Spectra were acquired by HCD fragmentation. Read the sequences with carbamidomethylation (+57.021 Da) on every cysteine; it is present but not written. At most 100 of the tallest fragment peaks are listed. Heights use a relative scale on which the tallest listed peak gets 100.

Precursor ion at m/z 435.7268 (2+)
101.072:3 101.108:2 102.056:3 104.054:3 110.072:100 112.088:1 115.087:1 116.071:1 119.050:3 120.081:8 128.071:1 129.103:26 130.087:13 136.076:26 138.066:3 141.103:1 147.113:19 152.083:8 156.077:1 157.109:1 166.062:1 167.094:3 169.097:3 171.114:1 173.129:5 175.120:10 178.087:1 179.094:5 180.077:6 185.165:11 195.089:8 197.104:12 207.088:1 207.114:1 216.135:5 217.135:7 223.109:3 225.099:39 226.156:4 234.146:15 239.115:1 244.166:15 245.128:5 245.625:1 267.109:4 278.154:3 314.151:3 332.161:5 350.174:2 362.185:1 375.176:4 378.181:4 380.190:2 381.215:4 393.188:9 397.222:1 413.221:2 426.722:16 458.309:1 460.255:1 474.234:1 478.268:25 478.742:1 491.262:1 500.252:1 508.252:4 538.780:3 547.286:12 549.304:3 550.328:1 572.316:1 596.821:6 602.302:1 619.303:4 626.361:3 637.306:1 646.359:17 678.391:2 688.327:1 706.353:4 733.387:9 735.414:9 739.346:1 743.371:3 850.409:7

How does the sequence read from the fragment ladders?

Given a precursor m/z of 435.7268 and a charge of 2+, the neutral mass equals 869.439 Da.

Reading from the C-terminal end, the y series starts at water plus a proton (19.018):
y1 147.113: +128.095 = K
y2 234.146: +87.033 = S
y3 381.215: +147.069 = F
y4 478.268: +97.053 = P
y5 549.304: +71.036 = A
y6 646.359: +97.055 = P
y7 733.387: +87.028 = S
From the end of the y ladder to the whole peptide (MH+): 137.06 = H

From the N-terminus, the b series, with one proton (1.007) as its origin:
b2 225.099: +224.092 = a mass that would fit H + S
b4 393.188: +168.089 = a mass that would fit A + P
b6 637.306: +244.118 = a mass that would fit F + P, or L/I + M
Remainder from the last b ion to MH+ minus water: 215.13 = a mass that would fit K + S

The matched peptide reads HSPAPFSK and has a calculated mass of 869.440 Da.

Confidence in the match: 99%
Assignments:
101.11 → immonium K
110.07 → immonium H
120.08 → immonium F
129.10 → y(1)-18
130.09 → y(1)-17
141.10 → int PA-28
147.11 → y(1)
169.10 → int PA
197.10 → a(2)
207.09 → b(2)-18
216.14 → y(2)-18
217.14 → int PF-28
225.10 → b(2)
234.15 → y(2)
245.13 → int PF
245.63 → b(5)(2+)
314.15 → int PFS-18
332.16 → int PFS
375.18 → b(4)-18
381.22 → y(3)
393.19 → b(4)
413.22 → int PAPF
426.72 → prec-18(2+)
460.26 → y(4)-18
478.27 → y(4)
500.25 → int PAPFS
549.30 → y(5)
619.30 → b(6)-18
637.31 → b(6)
646.36 → y(6)
733.39 → y(7)